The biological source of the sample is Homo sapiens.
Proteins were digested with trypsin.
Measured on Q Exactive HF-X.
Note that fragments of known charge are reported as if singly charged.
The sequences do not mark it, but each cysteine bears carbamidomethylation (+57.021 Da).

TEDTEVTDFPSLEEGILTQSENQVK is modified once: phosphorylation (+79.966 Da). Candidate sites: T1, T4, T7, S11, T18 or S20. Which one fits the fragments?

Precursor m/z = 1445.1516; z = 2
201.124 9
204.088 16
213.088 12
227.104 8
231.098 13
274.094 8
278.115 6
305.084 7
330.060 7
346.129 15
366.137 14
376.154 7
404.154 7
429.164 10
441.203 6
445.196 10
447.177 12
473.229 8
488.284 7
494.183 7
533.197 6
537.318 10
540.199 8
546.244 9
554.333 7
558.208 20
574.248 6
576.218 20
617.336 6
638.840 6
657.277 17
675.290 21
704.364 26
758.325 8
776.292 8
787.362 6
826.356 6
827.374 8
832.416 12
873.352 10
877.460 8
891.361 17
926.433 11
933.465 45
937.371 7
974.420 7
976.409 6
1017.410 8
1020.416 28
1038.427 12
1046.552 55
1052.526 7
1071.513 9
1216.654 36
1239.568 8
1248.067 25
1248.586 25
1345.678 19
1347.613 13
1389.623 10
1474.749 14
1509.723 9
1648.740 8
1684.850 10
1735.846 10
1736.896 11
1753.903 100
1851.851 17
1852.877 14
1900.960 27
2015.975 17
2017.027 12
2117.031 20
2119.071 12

S11 carries the modification: TEDTEVTDFPS[Phospho]LEEGILTQSENQVK. Judged by b8 at 891.361, b9 at 1038.427 and y16 at 1851.851, the fit is to S11 and not to T7. The observation of b5 at 576.218, b6 at 675.290 and y16 at 1851.851 is consistent with S11 and inconsistent with T4. The ions y8 at 933.465, y9 at 1046.552 and y11 at 1216.654 fit S11 and not T18.

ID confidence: 99%
Assignments:
201.12 VT internal
213.09 b2-H2O
231.10 b2
346.13 b3
429.16 b4-H2O
445.20 DTEV internal
447.18 b4
488.28 y4
558.21 b5-H2O
576.22 b5
617.34 y5
657.28 b6-H2O
675.29 b6
704.36 y6
758.33 b7-H2O
832.42 y7
873.35 b8-H2O
877.46 y16-H3PO4(2+)
891.36 b8
926.43 y16(2+)
933.47 y8
1020.42 b9-H2O
1038.43 b9
1046.55 y9
1216.65 y11
1345.68 y12
1474.75 y13
1753.90 y16-H3PO4
1851.85 y16
1900.96 y17-H3PO4
2015.98 y18-H3PO4
2117.03 y19-H3PO4